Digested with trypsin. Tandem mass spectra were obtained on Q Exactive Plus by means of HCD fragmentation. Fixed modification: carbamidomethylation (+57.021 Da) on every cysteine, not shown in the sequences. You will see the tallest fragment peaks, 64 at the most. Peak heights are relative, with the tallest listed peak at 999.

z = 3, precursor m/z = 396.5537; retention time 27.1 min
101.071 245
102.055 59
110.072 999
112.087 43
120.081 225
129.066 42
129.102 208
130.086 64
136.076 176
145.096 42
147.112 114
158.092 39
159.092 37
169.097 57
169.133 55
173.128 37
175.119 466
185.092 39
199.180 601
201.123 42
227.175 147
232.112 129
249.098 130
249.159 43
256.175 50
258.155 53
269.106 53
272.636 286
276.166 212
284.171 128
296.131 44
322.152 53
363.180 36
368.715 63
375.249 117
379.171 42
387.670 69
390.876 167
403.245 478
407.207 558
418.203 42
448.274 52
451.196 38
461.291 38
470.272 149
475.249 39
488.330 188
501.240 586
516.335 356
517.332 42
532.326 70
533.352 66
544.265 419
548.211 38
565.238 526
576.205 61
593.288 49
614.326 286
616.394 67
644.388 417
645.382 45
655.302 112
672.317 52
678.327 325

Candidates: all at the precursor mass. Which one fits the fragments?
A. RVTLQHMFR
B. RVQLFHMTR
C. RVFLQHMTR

(C)

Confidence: secure, 99%
Peaks accounted for: 101.071 = imm(Q), 110.072 = imm(H), 112.087 = imm(R-NH3), 120.081 = imm(F), 158.092 = y1-NH3, 175.119 = y1, 256.175 = b2, 258.155 = y2-H2O, 269.106 = int(HM), 272.636 = y4++, 276.166 = y2, 375.249 = a3, 390.876 = precursor-NH3+++, 403.245 = b3, 407.207 = y3, 488.330 = a4, 516.335 = b4, 544.265 = y4, 616.394 = a5, 644.388 = b5, 655.302 = y5-NH3, 672.317 = y5